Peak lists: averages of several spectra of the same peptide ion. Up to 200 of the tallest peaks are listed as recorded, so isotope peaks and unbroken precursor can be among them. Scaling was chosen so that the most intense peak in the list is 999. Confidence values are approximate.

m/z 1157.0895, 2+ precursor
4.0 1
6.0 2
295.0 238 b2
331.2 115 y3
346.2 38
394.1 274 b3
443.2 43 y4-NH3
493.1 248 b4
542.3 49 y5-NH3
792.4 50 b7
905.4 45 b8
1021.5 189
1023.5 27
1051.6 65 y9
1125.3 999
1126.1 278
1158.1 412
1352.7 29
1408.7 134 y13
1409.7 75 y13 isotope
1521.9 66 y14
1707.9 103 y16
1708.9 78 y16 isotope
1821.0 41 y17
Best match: M(ox)M(ox)VVLGELGGKDEYSLVEALK, probability 90%
Molecular formula: C101H169N23O34S2

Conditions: Material from Zea mays was analysed. Tandem mass spectra were obtained by HCD. Low-resolution MS/MS; allow 0.5 m/z on fragment masses.